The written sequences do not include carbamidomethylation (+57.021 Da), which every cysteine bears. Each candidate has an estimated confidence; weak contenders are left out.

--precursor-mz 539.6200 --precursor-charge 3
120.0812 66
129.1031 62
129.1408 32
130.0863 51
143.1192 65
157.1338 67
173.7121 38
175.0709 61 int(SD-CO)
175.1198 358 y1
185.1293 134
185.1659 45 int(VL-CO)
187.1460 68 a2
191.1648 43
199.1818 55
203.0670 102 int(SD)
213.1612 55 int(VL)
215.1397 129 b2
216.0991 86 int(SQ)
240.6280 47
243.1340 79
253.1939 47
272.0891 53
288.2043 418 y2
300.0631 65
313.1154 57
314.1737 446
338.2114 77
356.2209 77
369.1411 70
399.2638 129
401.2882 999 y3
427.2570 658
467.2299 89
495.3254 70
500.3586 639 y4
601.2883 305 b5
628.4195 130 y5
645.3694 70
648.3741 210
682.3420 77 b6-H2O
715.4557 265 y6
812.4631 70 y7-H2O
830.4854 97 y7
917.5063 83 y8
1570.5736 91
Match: LTQEQ[Deamidated]VSDSQVLIR, probability 60% / LTQ[Deamidated]EQVSDSQVLIR, probability 30%
These differ only in where the modification sits.
From protein: ER membrane protein complex subunit 3 (EMC3, Q9P0I2) | Protein positions: 44-57 | Species: Homo sapiens | Observed mass: 1615.838 Da

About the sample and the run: organism=Homo sapiens. Proteolysis was carried out with trypsin. Acquired with HCD fragmentation.